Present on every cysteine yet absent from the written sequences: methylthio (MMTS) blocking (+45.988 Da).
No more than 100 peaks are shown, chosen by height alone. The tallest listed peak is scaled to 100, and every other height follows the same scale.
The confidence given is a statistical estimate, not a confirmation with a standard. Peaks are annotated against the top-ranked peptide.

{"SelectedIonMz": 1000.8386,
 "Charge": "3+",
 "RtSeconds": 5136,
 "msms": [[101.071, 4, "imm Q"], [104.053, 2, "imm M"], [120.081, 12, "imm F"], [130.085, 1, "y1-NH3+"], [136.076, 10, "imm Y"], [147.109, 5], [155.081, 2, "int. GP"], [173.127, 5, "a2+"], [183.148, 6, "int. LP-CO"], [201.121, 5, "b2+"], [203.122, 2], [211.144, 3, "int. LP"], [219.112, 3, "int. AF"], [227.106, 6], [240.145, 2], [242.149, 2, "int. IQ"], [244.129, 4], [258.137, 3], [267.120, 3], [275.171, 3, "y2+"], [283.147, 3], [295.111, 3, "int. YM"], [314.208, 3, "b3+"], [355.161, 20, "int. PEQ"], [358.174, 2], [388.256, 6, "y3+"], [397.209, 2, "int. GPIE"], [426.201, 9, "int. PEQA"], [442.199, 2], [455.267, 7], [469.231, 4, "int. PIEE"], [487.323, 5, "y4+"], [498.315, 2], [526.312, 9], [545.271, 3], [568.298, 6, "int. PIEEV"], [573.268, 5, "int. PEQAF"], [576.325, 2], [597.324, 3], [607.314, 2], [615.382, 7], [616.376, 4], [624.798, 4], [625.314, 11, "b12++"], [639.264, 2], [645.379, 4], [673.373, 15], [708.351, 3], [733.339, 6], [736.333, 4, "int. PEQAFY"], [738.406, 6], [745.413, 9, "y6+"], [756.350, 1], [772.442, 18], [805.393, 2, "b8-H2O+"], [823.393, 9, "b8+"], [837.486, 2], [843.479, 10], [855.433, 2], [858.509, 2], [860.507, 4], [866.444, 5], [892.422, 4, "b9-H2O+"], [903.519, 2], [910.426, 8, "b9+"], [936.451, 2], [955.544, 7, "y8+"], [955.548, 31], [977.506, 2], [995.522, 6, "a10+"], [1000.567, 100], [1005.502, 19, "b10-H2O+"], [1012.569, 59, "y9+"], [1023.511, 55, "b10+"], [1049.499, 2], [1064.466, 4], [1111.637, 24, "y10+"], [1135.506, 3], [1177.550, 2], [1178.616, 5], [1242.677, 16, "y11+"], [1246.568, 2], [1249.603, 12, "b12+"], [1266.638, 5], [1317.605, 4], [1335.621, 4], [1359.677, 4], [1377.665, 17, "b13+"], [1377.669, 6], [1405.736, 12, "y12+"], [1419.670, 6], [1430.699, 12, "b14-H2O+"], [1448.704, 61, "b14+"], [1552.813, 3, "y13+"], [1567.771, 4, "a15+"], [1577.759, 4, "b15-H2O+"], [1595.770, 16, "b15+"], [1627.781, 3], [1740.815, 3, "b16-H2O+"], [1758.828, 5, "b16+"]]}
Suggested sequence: SILAGEHDSLPEQAFYMVGPIEEVIQK
Certainty: very strong, 99%
Molecular formula: C135H210N32O43S | Calculated mass: 2999.4950 Da | Mass error: -0.4 ppm | Intensity explained: 60% | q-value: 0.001 | Source protein: ATP synthase subunit beta (ATP5F1B, A0AAD8G2C7) | Protein positions: 486-512 | Measured neutral mass: 2999.494 Da

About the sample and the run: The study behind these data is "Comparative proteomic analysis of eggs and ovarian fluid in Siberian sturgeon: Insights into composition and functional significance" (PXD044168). organism=Acipenser baerii. Protease for the digest: trypsin. Instrument = Orbitrap Exploris 480.